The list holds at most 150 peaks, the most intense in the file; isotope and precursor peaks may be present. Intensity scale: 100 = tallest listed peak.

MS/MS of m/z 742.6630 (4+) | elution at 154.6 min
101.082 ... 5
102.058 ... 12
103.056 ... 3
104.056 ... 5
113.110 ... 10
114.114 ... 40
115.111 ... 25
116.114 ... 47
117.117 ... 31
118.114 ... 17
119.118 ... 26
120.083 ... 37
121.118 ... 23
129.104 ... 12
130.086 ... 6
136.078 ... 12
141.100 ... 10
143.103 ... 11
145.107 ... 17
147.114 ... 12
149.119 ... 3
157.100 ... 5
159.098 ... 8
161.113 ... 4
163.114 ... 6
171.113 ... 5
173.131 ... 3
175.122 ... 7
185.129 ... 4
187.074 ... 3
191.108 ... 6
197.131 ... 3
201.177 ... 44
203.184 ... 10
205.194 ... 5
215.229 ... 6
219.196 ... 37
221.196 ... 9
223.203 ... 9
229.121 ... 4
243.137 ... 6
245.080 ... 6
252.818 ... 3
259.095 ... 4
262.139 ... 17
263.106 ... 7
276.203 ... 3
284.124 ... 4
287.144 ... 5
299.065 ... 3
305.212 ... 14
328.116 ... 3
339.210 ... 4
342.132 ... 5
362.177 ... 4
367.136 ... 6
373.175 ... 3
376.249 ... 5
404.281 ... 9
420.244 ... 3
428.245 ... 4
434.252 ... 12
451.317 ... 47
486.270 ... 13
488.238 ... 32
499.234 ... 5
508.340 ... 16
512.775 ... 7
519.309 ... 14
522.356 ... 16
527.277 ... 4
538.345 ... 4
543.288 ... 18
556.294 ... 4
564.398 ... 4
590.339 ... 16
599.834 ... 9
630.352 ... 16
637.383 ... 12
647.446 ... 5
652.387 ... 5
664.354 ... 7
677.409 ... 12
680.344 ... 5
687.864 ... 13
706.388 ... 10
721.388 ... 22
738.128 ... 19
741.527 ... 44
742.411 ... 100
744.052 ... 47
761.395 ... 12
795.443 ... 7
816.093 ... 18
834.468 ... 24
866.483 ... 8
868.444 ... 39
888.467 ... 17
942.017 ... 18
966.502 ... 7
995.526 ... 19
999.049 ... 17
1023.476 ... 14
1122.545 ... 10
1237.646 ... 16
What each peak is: 451.32 = y1; 522.36 = y2; 637.38 = y3; 966.50 = y6; 999.05 = y12(2+); 404.28 = b1; 519.31 = b2; 590.34 = b3; 721.39 = b4; 834.47 = b5; 486.27 = b6(2+); 543.29 = b7(2+); 599.83 = b8(2+); 664.35 = b9(2+); 630.35 = b11(3+); 706.39 = b13(3+); 816.09 = b16(3+); 305.21 = tag ion; 113.11 = reporter; 114.11 = reporter; 115.11 = reporter; 116.11 = reporter; 117.12 = reporter; 118.11 = reporter; 119.12 = reporter; 121.12 = reporter
Ranked matches: {"(+304.21)-VDAMLHNLEK(+304.21)EIDDVDAK(+304.21)": "99%"}
PTMs: an iTRAQ 8-plex tag on the N-terminus, an iTRAQ 8-plex tag on K10 and an iTRAQ 8-plex tag on K18
Bond coverage: 15 of 17
Residues whose order the peaks leave open: K10-E11, D14-V15

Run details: Organisms in this study: Lupinus albus and Lupinus mutabilis. The sample: material: embryonic axes; time: 96 h in vitro culture; medium: Heller medium. Peptides were produced with trypsin as the protease. The instrument in this experiment was Q Exactive.